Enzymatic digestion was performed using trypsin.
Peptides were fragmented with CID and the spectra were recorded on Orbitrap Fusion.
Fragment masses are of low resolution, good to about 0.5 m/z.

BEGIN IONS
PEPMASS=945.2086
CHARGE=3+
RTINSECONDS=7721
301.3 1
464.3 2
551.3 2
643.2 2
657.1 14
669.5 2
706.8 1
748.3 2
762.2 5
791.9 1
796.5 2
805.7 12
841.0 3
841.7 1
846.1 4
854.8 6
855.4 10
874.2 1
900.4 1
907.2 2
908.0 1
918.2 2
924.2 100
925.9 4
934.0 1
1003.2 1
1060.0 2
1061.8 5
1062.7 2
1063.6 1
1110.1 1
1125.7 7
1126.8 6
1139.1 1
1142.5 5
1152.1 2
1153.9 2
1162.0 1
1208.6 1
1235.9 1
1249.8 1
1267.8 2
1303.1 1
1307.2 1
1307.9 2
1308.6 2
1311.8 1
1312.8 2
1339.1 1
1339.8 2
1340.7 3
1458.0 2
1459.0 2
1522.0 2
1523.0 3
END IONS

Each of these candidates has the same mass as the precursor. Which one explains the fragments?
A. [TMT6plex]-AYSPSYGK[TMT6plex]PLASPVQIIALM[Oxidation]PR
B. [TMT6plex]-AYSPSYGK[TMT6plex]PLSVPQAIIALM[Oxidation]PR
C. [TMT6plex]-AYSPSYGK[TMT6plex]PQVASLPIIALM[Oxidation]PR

B, i.e. [TMT6plex]-AYSPSYGK[TMT6plex]PLSVPQAIIALM[Oxidation]PR. How many b and y ions match? 16 for A, 18 for B and 13 for C.

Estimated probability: 99%
Fragment matches:
1125.7,y10
1311.8,y12
1522.0,y14
1142.5,y19^2
551.3,b3
1523.0,b10
805.7,b11^2
855.4,b12^2
1152.1,b18^2
846.1,b12-H2O^2
1126.8,y10 13C